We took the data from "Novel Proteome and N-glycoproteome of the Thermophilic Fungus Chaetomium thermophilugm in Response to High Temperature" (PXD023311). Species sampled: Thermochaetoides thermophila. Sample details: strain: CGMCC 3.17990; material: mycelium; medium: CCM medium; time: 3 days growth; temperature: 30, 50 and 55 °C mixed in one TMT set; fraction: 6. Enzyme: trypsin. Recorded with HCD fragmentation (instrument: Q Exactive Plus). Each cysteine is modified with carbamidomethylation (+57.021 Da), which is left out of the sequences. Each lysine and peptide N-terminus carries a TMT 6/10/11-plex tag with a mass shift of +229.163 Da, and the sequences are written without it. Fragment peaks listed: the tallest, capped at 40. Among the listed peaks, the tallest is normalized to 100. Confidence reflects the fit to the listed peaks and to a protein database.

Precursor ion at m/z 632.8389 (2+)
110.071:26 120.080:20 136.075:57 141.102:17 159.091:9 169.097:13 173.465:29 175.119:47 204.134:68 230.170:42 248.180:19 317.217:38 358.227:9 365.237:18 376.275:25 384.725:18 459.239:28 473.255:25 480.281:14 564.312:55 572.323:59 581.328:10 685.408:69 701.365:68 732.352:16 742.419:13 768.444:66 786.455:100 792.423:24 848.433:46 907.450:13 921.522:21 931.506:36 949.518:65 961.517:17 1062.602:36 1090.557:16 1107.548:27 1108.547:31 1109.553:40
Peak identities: {"175.119": "y1", "564.312": "y4", "792.423": "y6", "907.450": "y7", "358.227": "b1", "473.255": "b2", "701.365": "b4", "848.433": "b5", "961.517": "b6", "1090.557": "b7", "120.080": "imm F", "230.170": "tag ion"}
Proposed peptide: QDLDFLER [very strong]
Precursor error: -2.3 ppm
Bonds covered: 6 of 7
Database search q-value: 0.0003
Source protein: Mannosyl-oligosaccharide glucosidase (CTHT_0005930, G0RY98)
Location: 540-547
Protein's organism: Chaetomium thermophilum
Precursor neutral mass: 1263.663 Da
Residues whose order the peaks leave open: L3-D4